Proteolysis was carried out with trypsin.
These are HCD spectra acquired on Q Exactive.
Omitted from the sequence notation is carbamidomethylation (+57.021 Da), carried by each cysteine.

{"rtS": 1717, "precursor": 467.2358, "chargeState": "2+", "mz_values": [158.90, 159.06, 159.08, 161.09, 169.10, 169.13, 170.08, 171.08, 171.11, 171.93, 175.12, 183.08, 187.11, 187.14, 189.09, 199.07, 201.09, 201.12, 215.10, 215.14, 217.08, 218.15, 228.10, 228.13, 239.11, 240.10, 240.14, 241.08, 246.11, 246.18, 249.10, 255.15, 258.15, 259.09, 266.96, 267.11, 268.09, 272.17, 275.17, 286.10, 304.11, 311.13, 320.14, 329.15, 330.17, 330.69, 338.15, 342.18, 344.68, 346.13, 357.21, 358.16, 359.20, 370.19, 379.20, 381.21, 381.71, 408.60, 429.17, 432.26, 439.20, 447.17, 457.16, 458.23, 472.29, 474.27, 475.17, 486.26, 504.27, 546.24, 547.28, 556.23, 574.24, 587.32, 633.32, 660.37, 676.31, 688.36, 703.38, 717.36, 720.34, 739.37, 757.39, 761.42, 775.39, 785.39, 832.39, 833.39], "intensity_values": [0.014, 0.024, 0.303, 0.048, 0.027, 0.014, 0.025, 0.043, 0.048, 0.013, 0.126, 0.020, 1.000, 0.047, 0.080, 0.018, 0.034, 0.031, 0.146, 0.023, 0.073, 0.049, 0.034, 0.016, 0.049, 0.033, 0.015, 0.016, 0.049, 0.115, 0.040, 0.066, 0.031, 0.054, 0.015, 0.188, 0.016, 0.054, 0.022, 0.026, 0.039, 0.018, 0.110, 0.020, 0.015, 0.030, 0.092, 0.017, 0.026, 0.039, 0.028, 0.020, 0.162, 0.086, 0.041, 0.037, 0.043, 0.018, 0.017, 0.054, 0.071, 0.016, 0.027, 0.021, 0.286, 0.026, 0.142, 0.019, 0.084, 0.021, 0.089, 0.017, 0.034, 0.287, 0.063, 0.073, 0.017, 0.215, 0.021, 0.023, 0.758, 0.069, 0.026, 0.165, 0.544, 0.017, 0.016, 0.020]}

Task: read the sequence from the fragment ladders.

At charge 2+, a precursor m/z of 467.2358 gives a neutral mass of 932.457 Da.

The y series goes from the C-terminus, and its starting value is water plus a proton (19.018):
y1 175.12: +156.10 = R
y2 272.17: +97.05 = P
y3 359.20: +87.03 = S
y4 472.29: +113.09 = L/I
y5 587.32: +115.03 = D
y6 688.36: +101.04 = T
y7 775.39: +87.03 = S
Subtract the last y ion from the whole peptide (MH+): 158.07 = a gap (could be A + S, or G + T, in either order)

For the b series, read from the N-terminus and start from a proton (1.007):
b2 159.08: +158.07 = a gap (could be A + S, or G + T, in either order)
b3 246.11: +87.03 = S

Combined: [158.07 Da]STDLSPR. These steps give only the mass of each gap. Mass does not tell L from I, so L stands for either.

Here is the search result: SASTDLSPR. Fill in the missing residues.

SA accounts for the 158.07 gap (calc. 158.069).
Peptide mass: 932.456 Da (calculated).

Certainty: secure
Matched peaks:
ion	m/z
y1	175.12
y2	272.17
y3	359.20
y4	472.29
y5	587.32
y6	688.36
y6^2	344.68
y7	775.39
b2	159.08
b3	246.11
y2-NH3	255.15
y3-NH3	342.18
y4-NH3^2	228.13
y7-H2O	757.39
y7-H2O^2	379.20
b3-H2O	228.10
b4-H2O	329.15
p-H2O^2	458.23
internal-STD-H2O	286.10
internal-STD	304.11
internal-TDL	330.17